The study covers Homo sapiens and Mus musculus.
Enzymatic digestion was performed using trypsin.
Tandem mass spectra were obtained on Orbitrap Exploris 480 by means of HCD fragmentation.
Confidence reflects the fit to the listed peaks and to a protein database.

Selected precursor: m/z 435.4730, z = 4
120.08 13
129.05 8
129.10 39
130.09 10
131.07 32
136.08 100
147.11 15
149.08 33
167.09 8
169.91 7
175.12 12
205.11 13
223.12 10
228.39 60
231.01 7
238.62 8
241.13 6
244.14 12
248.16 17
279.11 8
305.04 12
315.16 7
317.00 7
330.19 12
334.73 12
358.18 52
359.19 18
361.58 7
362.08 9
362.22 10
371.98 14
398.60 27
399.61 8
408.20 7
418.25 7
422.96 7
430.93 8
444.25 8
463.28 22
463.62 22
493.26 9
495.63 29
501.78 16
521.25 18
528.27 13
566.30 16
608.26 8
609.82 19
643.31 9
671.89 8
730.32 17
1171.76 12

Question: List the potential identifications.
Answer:
  RSNYSELREDIQTK [confident, 99%]

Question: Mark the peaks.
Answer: y(1)-H2O 129.10; y(1)-NH3 130.09; Y immonium 136.08; y(1) 147.11; b(2) 244.14; y(2) 248.16; a(3) 330.19; b(3) 358.18; y(3)-NH3 359.19; y(8)^2 501.78; b(4) 521.25; internal ELRE 528.27; y(9)^2 566.30; y(10)^2 609.82

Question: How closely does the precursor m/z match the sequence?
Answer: m/z calculated: 435.4734. Resulting error: -1.0 ppm.

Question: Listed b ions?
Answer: b2, b3 and b4.

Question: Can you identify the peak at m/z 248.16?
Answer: m/z 248.16 = y(2); the last 2 residues (TK), charge 1+.